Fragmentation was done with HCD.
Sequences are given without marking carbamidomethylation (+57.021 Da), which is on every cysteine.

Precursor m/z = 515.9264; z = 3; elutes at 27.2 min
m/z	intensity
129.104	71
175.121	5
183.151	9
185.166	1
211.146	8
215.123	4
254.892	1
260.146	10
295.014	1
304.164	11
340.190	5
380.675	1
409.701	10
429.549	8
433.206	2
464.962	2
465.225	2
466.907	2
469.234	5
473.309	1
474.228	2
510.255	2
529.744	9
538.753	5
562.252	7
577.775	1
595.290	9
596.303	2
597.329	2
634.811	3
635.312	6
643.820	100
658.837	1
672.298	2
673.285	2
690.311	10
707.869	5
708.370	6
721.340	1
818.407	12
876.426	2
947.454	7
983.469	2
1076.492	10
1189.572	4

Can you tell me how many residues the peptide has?
The peptide is 12 residues long.

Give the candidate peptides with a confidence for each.
MKPLEEKQEEER
Posterior probability: 99%

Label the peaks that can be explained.
y1 175.121; y2 304.164; y3 433.206; y4 562.252; y5 690.311; y6 818.407; y6++ 409.701; y7 947.454; y7++ 474.228; y8 1076.492; y8++ 538.753; y9 1189.572; y9++ 595.290; y10++ 643.820; y10+++ 429.549; y11++ 707.869; b2 260.146; y5-H2O 672.298; y5-NH3 673.285; y7-H2O++ 465.225; y8-H2O++ 529.744; y10-H2O++ 634.811; y10-NH3++ 635.312; parent-NH3+++ 510.255; int. PL-CO 183.151; int. PL 211.146; int. PLE 340.190; int. PLEE 469.234; int. PLEEK 597.329; y11++ isotope 708.370